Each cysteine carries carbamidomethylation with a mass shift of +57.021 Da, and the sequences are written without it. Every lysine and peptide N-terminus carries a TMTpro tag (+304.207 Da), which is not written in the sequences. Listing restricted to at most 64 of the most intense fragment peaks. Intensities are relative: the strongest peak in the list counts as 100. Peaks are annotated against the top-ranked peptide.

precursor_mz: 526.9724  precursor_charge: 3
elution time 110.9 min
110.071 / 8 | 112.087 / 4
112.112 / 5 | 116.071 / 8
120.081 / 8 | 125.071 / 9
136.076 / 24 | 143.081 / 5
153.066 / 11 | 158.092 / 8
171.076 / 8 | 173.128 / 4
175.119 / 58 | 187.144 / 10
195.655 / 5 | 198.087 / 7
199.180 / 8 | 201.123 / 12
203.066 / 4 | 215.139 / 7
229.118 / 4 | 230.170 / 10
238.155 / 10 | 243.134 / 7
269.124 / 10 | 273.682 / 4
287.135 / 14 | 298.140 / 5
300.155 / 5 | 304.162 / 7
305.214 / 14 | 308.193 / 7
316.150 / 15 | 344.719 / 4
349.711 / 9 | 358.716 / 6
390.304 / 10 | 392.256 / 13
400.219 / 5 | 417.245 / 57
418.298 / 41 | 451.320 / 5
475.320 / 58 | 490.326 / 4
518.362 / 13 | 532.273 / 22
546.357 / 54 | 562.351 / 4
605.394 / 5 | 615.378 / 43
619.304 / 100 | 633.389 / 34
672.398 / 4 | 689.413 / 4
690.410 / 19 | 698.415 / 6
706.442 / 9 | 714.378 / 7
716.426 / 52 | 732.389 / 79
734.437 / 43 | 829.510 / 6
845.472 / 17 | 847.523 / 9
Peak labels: 175.12 y1 +R, 304.16 y2 +E, 417.25 y3 +I, 532.27 y4 +D, 619.30 y5 +S, 732.39 y6 +L, 845.47 y7 +L, 418.30 b1 +I, 475.32 b2 +G, 546.36 b3 +A, 633.39 b4 +S, 734.44 b5 +T, 847.52 b6 +L, 158.09 y1-NH3, 287.14 y2-NH3, 400.22 y3-NH3, 714.38 y6-H2O, 615.38 b4-H2O, 716.43 b5-H2O, 829.51 b6-H2O, 390.30 a1, 518.36 a3, 605.39 a4, 706.44 a5, 173.13 internal-LS-CO, 187.14 internal-TL-CO, 201.12 internal-LS, 203.07 internal-SD, 215.14 internal-TL, 229.12 internal-DI, 243.13 internal-IE, 298.14 internal-LSD-H2O, 316.15 internal-LSD, 112.09 Imm-R-NH3, 305.21 whole tag
Leading candidate: IGASTLLSDIER, confident
PTMs: only the fixed ones; Elemental formula: C62[13C]7H120N16[15N]2O23; Calculated mass: 1577.8949 Da; Error: +0.3 ppm; Explained intensity: 79%; Bond coverage: 11 of 11; Protein: Deoxyribose-phosphate aldolase (DERA, Q9Y315); Neutral mass: 1577.895 Da; Order taken from the database: none

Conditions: The specimen is from Homo sapiens. For digestion, trypsin was used. Tandem mass spectra were obtained on Orbitrap Exploris 480 by means of HCD fragmentation.